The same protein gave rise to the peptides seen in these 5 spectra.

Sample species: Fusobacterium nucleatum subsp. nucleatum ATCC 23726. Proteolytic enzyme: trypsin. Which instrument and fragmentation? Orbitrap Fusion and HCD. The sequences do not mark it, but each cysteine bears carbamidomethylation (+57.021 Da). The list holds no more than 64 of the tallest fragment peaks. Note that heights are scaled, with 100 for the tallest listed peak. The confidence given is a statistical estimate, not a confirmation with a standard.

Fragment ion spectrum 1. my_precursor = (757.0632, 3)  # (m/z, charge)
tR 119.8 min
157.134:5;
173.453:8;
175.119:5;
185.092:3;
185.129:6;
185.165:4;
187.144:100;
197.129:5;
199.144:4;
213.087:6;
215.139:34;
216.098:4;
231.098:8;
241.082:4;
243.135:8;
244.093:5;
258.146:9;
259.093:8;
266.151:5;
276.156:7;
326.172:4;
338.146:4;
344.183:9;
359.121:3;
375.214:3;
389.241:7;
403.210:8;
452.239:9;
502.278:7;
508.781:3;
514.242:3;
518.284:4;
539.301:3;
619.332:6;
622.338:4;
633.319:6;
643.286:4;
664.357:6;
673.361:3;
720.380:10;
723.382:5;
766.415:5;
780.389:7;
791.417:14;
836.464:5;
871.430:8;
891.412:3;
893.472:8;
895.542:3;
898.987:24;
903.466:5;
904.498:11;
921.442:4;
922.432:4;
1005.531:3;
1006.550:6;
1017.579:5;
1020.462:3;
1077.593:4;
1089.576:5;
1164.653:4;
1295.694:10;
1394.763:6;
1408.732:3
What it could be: {"TLEEPPAHVMFILATTELEK": "near certain"}
Annotation:
| m/z | ion |
|---|---|
| 157.134 | int. LA-28 |
| 185.129 | int. LA |
| 187.144 | a2 |
| 197.129 | b2-18 |
| 213.087 | int. TE-18 |
| 215.139 | b2 |
| 231.098 | int. TE |
| 241.082 | int. EE-18 |
| 243.135 | int. LE |
| 258.146 | y2-18 |
| 259.093 | int. EE |
| 266.151 | int. PPA |
| 276.156 | y2 |
| 326.172 | b3-18 |
| 344.183 | b3 |
| 389.241 | y3 |
| 403.210 | int. PPAH |
| 502.278 | int. PPAHV |
| 518.284 | y4 |
| 619.332 | y5 |
| 633.319 | int. PPAHVM |
| 720.380 | y6 |
| 723.382 | y19(3+) |
| 766.415 | y13(2+) |
| 791.417 | y7 |
| 898.987 | y16(2+) |
| 904.498 | y8 |
| 1017.579 | y9 |
| 1164.653 | y10 |
| 1295.694 | y11 |
| 1394.763 | y12 |

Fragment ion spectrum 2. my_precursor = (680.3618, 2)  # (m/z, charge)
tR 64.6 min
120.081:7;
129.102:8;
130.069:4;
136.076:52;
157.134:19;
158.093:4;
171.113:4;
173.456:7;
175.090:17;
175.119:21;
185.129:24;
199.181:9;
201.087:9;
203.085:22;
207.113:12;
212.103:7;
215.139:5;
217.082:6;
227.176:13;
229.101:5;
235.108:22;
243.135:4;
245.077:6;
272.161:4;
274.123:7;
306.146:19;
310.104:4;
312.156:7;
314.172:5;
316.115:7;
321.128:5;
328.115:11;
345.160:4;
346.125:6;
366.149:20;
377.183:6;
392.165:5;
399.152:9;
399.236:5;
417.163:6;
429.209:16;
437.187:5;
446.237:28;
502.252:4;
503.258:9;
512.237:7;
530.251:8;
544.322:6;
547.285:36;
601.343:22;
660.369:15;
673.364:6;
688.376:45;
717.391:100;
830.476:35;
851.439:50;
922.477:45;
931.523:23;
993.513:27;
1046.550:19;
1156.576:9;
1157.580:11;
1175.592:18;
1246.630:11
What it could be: {"IAEDTLGITPSSR": "near certain"}
Annotation:
| m/z | ion |
|---|---|
| 157.134 | a2 |
| 158.093 | y1-17 |
| 171.113 | int. LG |
| 175.119 | y1 |
| 185.129 | b2 |
| 201.087 | int. AE |
| 215.139 | int. TL |
| 217.082 | int. DT |
| 245.077 | int. ED |
| 272.161 | int. TLG |
| 314.172 | b3 |
| 316.115 | int. AED |
| 328.115 | int. EDT-18 |
| 346.125 | int. EDT |
| 417.163 | int. AEDT |
| 429.209 | y4-17 |
| 446.237 | y4 |
| 502.252 | a5 |
| 512.237 | b5-18 |
| 530.251 | b5 |
| 547.285 | y5 |
| 660.369 | y6 |
| 717.391 | y7 |
| 830.476 | y8 |
| 931.523 | y9 |
| 1046.550 | y10 |
| 1157.580 | y11-18 |
| 1175.592 | y11 |
| 1246.630 | y12 |
Probably mixed in: MAYAAYSGGAAGIR, charge 2, m/z 679.83; its peaks: b2 203.085, b3 366.149, b4 437.187, y6 544.322, y7 601.343, y8 688.376, y9 851.439, y10 922.477, y11 993.513, y12 1156.576

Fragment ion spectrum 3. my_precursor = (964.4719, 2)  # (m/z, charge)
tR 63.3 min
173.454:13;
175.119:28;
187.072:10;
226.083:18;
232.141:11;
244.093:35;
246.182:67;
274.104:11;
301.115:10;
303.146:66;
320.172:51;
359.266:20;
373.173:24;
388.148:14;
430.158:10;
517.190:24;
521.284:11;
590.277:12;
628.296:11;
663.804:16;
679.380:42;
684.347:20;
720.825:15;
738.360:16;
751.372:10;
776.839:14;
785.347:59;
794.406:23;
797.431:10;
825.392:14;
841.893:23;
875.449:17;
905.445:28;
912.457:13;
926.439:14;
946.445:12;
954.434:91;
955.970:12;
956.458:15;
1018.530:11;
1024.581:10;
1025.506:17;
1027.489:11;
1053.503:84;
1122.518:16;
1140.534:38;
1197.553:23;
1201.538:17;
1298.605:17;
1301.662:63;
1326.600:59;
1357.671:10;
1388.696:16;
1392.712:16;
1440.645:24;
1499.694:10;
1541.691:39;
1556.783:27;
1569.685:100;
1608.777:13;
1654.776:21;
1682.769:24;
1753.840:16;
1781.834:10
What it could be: {"YRPSSFSEVSGENEIVK": "near certain"}
Annotation:
| m/z | ion |
|---|---|
| 187.072 | int. GE |
| 226.083 | int. EN-18 |
| 244.093 | int. EN |
| 246.182 | y2 |
| 274.104 | int. SGE |
| 301.115 | int. GEN |
| 303.146 | b2-17 |
| 320.172 | b2 |
| 359.266 | y3 |
| 373.173 | int. EVSG |
| 388.148 | int. SGEN |
| 430.158 | int. GENE |
| 590.277 | b11-18(2+) |
| 663.804 | b12(2+) |
| 720.825 | b13(2+) |
| 738.360 | b6 |
| 776.839 | b14-17(2+) |
| 785.347 | b14(2+) |
| 825.392 | b7 |
| 841.893 | b15(2+) |
| 875.449 | y8 |
| 926.439 | a8 |
| 954.434 | b8 |
| 955.970 | precursor-17(2+) |
| 1025.506 | a9 |
| 1053.503 | b9 |
| 1122.518 | b10-18 |
| 1140.534 | b10 |
| 1197.553 | b11 |
| 1298.605 | a12 |
| 1326.600 | b12 |
| 1440.645 | b13 |
| 1541.691 | a14 |
| 1569.685 | b14 |
| 1608.777 | y15 |
| 1654.776 | a15 |
| 1682.769 | b15 |
| 1753.840 | a16 |
| 1781.834 | b16 |

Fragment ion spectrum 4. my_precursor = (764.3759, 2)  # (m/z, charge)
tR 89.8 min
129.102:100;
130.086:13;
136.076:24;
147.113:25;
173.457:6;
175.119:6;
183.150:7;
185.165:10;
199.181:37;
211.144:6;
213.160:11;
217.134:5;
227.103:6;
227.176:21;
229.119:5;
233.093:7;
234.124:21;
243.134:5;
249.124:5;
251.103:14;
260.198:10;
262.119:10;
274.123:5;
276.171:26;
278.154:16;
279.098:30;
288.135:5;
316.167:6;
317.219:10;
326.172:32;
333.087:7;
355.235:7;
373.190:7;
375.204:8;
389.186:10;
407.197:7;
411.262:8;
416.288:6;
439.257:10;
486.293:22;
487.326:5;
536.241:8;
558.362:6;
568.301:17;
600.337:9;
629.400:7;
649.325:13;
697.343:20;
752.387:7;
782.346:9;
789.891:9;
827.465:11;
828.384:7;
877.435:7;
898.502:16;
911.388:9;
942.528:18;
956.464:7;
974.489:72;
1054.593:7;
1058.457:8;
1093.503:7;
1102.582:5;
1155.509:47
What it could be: {"YDFKPLDLEEMK": "near certain"}
Annotation:
| m/z | ion |
|---|---|
| 129.102 | y1-18 |
| 130.086 | y1-17 |
| 136.076 | Imm-Y |
| 147.113 | y1 |
| 251.103 | a2 |
| 278.154 | y2 |
| 279.098 | b2 |
| 326.172 | int. PLD |
| 389.186 | y3-18 |
| 407.197 | y3 |
| 439.257 | int. PLDL |
| 536.241 | y4 |
| 568.301 | int. PLDLE |
| 649.325 | y5 |
| 697.343 | int. PLDLEE |
| 877.435 | y7 |
| 974.489 | y8 |
| 1102.582 | y9 |
Probably mixed in: ILQMHANNREEIEHVYCGDIAAAVGLK, charge 4, m/z 763.63; its peaks: b2 227.176, y2 260.198, y3 317.219, b3 355.235, y4 416.288, y5 487.326, y6 558.362, y7 629.400

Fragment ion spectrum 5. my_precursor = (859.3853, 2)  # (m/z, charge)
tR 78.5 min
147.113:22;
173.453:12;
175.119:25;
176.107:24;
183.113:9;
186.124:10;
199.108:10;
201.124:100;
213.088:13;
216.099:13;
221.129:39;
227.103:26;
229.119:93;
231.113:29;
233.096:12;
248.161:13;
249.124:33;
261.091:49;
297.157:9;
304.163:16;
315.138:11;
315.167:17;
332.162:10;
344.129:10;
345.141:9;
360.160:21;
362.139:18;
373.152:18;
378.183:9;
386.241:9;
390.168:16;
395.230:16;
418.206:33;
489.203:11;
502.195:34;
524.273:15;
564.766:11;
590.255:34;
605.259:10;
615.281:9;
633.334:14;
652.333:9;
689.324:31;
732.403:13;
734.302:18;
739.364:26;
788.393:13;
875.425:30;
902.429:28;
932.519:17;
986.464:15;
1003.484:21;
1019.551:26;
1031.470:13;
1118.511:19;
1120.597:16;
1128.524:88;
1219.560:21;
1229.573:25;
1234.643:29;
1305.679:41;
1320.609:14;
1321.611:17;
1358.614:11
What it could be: {"DLMETPEYSQEFTK": "near certain"}
Annotation:
| m/z | ion |
|---|---|
| 147.113 | y1 |
| 201.124 | a2 |
| 229.119 | b2 |
| 248.161 | y2 |
| 332.162 | a3 |
| 344.129 | int. MET-18 |
| 345.141 | int. SQE |
| 360.160 | b3 |
| 362.139 | int. MET |
| 390.168 | int. PEY |
| 395.230 | y3 |
| 489.203 | b4 |
| 524.273 | y4 |
| 564.766 | y9(2+) |
| 590.255 | b5 |
| 605.259 | int. PEYSQ |
| 652.333 | y5 |
| 734.302 | int. PEYSQE |
| 739.364 | y6 |
| 902.429 | y7 |
| 1031.470 | y8 |
| 1128.524 | y9 |
| 1229.573 | y10 |
| 1358.614 | y11 |

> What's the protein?
DNA polymerase III subunit gamma/tau (dnaX, D5RCU7).

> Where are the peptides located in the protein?
YRPSSFSEVSGENEIVK (9-25), TLEEPPAHVMFILATTELEK (142-161), YDFKPLDLEEMK (173-184), IAEDTLGITPSSR (237-249), DLMETPEYSQEFTK (428-441).

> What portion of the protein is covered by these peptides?
covered=76; length=484 residues; coverage=16%